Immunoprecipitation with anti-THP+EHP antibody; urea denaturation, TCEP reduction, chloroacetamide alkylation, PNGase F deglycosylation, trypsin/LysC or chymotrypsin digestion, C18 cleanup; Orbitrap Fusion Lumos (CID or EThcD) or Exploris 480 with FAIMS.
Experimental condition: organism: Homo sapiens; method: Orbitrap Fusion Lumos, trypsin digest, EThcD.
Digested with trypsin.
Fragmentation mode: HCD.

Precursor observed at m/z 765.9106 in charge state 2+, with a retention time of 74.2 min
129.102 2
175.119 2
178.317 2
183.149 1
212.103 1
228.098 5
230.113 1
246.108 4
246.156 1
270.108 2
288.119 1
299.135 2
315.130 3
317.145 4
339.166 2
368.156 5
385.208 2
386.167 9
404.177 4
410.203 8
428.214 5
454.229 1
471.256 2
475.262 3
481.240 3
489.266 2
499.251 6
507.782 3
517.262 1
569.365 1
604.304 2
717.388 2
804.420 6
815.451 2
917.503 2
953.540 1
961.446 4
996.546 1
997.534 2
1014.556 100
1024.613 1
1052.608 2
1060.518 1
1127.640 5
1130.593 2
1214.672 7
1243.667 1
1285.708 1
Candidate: SSAASIPLSIEAQTR
Conf.: 99%
Mods: none
Chemical formula: C64H111N19O24
Error: +1.1 ppm
Bonds covered: 10 of 14
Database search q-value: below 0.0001
Precursor neutral mass: 1529.807 Da
Order taken from the database: S1-A3, A12-T14
What each peak is:
129.102 2 n/a
175.119 2 y1
178.317 2 n/a
183.149 1 n/a
212.103 1 internal QT-H2O
228.098 5 b3-H2O
230.113 1 internal QT
246.108 4 b3
246.156 1 n/a
270.108 2 n/a
288.119 1 n/a
299.135 2 b4-H2O
315.130 3 n/a
317.145 4 b4
339.166 2 n/a
368.156 5 n/a
385.208 2 n/a
386.167 9 b5-H2O
404.177 4 b5
410.203 8 n/a
428.214 5 n/a
454.229 1 n/a
471.256 2 n/a
475.262 3 y4
481.240 3 n/a
489.266 2 a6
499.251 6 b6-H2O
507.782 3 y9²⁺
517.262 1 b6
569.365 1 n/a
604.304 2 y5
717.388 2 y6
804.420 6 y7
815.451 2 n/a
917.503 2 y8
953.540 1 n/a
961.446 4 n/a
996.546 1 y9-H2O
997.534 2 y9-NH3
1014.556 100 y9
1024.613 1 n/a
1052.608 2 n/a
1060.518 1 n/a
1127.640 5 y10
1130.593 2 n/a
1214.672 7 y11
1243.667 1 n/a
1285.708 1 y12